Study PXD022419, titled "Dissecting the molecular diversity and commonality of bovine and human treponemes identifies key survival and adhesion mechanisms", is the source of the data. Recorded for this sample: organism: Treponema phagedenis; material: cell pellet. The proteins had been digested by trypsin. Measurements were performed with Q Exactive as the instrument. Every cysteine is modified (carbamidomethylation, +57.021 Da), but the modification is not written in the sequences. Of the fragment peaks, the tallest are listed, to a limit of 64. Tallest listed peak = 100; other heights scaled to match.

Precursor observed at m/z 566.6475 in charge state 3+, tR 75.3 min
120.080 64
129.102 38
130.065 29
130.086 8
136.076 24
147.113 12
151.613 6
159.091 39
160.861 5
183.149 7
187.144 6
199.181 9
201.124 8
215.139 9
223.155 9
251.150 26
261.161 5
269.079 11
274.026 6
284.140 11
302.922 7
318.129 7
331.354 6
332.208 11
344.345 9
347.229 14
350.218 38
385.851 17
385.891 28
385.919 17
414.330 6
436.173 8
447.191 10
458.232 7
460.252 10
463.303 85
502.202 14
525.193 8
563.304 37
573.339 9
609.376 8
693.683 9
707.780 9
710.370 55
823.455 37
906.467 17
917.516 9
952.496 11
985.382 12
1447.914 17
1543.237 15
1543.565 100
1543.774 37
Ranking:
1. HLVLPWELFSETVK [almost certain, 99%]
Elemental formula: C82H124N18O21 | Precursor error: +1.1 ppm | Backbone bonds with an ion: 9 of 13 | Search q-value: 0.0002 | Neutral mass: 1696.921 Da | Residues whose order the peaks leave open: H1-L2, P5-W6, S10-E11, T12-V13
Interpreted peaks:
- imm. F, 120.08
- y1-H2O, 129.10
- y1-NH3, 130.09
- y1, 147.11
- imm. W, 159.09
- int TV, 201.12
- a2, 223.16
- b2, 251.15
- int LF, 261.16
- int PW, 284.14
- int SET, 318.13
- b3-H2O, 332.21
- y3, 347.23
- b3, 350.22
- b4, 463.30
- y5, 563.30
- y6, 710.37
- y7, 823.46
- y8, 952.50